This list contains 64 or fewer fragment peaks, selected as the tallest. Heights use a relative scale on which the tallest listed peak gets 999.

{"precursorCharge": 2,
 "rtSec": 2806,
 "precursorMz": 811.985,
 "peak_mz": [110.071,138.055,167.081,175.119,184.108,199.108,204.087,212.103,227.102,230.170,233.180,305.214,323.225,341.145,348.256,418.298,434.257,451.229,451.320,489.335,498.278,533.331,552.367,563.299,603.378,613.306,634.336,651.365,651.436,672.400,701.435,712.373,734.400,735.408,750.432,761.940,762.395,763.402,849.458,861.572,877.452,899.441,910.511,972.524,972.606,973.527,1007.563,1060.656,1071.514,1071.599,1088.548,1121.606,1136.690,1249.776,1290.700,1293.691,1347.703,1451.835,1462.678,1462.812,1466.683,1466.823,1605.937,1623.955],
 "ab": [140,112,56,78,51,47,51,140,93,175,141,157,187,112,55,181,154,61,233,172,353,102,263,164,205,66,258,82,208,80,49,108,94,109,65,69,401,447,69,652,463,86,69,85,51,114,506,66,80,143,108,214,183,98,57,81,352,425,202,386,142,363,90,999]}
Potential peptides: {"(+304.21)-EEAQPIVTK(+304.21)": "99%"}
PTMs: a TMTpro tag on the N-terminus and a TMTpro tag on K9 | Molecular formula: C60[13C]14H125N13[15N]4O22 | Calculated mass: 1621.9536 Da | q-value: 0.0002 | Organism: Rattus norvegicus
Fragment matches:
305.214  tag ion
434.257  b1
451.320  y1
552.367  y2
563.299  b2
634.336  b3
651.436  y3
734.400  a4
762.395  b4
861.572  y5
972.524  b6
972.606  y6-NH3
1071.599  b7

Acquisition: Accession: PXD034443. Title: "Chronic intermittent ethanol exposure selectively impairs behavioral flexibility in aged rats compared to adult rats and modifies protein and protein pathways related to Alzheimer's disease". The sample was taken from Rattus norvegicus. Conditions of this sample: material: hippocampus; time: aged (70 weeks old at start); tmt mix: ethanol gavage and water gavage rats; fraction: 20. Digest: trypsin. MS/MS acquired on Q Exactive HF.